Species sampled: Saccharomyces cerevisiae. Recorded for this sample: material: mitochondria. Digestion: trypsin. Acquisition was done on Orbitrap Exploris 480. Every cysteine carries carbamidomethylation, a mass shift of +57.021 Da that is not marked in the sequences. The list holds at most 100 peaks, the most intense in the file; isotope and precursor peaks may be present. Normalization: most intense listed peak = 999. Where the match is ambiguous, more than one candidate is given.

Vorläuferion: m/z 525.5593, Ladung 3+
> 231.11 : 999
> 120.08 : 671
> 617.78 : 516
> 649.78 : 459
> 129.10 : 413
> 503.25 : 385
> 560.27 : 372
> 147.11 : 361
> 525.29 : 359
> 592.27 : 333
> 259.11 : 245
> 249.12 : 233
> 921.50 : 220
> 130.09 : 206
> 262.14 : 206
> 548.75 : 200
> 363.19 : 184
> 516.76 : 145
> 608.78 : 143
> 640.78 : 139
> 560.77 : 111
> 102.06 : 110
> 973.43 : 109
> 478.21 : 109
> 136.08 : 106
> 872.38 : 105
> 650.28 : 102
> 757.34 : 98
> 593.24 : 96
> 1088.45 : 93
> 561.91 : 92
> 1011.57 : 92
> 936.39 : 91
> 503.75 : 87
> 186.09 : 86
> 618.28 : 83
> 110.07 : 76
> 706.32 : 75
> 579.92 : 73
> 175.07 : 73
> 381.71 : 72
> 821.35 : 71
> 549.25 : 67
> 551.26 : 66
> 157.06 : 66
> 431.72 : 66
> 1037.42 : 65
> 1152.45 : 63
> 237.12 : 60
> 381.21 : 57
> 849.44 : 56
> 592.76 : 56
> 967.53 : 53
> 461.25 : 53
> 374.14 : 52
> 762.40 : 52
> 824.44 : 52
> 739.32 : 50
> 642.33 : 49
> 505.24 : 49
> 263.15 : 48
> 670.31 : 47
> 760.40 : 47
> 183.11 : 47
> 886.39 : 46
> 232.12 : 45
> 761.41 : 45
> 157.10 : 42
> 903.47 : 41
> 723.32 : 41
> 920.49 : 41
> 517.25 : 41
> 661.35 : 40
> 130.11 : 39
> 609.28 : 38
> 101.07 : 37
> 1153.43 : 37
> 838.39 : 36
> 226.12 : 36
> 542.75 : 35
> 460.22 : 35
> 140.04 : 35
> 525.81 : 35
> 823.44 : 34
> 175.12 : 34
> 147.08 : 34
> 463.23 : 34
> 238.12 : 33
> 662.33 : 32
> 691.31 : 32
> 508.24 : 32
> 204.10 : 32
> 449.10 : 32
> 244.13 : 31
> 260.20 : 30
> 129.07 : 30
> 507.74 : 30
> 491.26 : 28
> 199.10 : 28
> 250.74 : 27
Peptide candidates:
* EFDSSM(+15.99)RLDDTDK - high
Modifications: oxidation on M6
Theoretical neutral mass: 1573.6566 Da
Bond coverage: 12 of 12
Protein: Mitochondrial 15S rRNA processing factor CCM1 (CCM1, P48237)
Measured neutral mass: 1573.656 Da
Fragment matches:
y1 147.11
y2 262.14
y3 363.19
y4 478.21
y5 593.24
y6 706.32
y7++ 431.72
y8++ 505.24
y9++ 548.75
y10++ 592.27
y11++ 649.78
y12++ 723.32
y1-H2O 129.10
y1-NH3 130.09
y2-H2O 244.13
y10-CH4SO++ 560.27
y11-CH4SO++ 617.78
y11-H2O++ 640.78
y12-CH4SO++ 691.31
b2-H2O 259.11
b3-H2O 374.14
a1 102.06
a2 249.12
imm F 120.08
y1-H2O M+1 130.11
y9++ M+1 549.25
y10-CH4SO++ M+1 560.77
y10++ M+1 592.76
y11-CH4SO++ M+1 618.28
y11++ M+1 650.28